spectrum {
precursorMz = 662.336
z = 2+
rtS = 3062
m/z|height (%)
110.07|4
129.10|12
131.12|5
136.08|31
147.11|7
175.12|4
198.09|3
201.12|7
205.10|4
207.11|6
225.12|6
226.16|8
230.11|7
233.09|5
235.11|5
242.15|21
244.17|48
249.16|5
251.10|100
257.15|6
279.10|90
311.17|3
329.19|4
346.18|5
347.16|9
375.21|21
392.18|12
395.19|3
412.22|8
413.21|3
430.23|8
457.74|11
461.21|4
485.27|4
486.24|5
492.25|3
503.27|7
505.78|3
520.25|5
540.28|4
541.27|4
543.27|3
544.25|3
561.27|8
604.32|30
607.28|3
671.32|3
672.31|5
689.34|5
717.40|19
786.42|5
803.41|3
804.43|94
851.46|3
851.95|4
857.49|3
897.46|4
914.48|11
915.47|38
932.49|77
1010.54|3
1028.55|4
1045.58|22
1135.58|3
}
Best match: N(+0.98)YIQSLTQMPK
Reliability: very strong
Mods: deamidation on N1 | Theoretical neutral mass: 1322.6540 Da | Intensity explained: 83% | Bonds covered: 9 of 10 | Protein's organism: Homo sapiens | Measured neutral mass: 1322.657 Da | Order taken from the database: N1-Y2
Matched peaks:
129.10: y1-H2O
136.08: Imm-Y
147.11: y1
201.12: int SL
226.16: y2-H2O
230.11: int TQ
242.15: int IQ
244.17: y2
251.10: a2
279.10: b2
311.17: int IQS-H2O
329.19: int IQS
375.21: y3
392.18: b3
430.23: int QSLT
457.74: y8-H2O++
486.24: y4-NH3
492.25: a4
503.27: y4
520.25: b4
604.32: y5
607.28: b5
717.40: y6
786.42: y7-H2O
803.41: b7-H2O
804.43: y7
914.48: y8-H2O
915.47: y8-NH3
932.49: y8
1028.55: y9-NH3
1045.58: y9

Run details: Sample organism: Homo sapiens. The digestion used trypsin. Frag. method: HCD.